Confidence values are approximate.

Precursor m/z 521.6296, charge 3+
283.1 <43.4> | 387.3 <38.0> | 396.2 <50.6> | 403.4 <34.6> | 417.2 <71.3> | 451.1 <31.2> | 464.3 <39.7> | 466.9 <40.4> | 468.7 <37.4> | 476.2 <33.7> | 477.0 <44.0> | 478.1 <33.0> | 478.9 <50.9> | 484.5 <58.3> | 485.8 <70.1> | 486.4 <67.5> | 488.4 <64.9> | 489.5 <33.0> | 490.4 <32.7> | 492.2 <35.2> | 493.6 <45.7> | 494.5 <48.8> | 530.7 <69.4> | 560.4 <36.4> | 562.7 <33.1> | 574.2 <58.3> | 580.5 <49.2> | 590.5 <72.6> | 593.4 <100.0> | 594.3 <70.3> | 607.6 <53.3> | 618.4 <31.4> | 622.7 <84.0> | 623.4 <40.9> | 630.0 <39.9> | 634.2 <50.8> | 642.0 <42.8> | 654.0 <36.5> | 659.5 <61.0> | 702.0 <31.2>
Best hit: GRLHEPTIELLER (0.90)
Calculated monoisotopic mass: 1561.8576 Da
Error: +6.0 ppm
Share of listed intensity explained: 17%
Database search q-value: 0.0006
Precursor neutral mass: 1561.867 Da
Residues whose order the peaks leave open: G1-H4, P6-I8, E9-L10, L11-R13
What each peak is: 593.4 [b5], 417.2 [y3], 659.5 [y5], 574.2 [b10^2], 464.3 [b4]

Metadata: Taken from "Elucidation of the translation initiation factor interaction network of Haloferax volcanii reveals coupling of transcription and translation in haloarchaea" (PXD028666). Taxon: Haloferax volcanii. Conditions of this sample: material: cytoplasmic extract, nickel affinity eluate; extract: His6-tag co-affinity isolation, tryptic digest. Digestion protease: trypsin. Measured on LTQ Orbitrap Velos (CID). The fragment scans are low resolution (about ±0.5 m/z).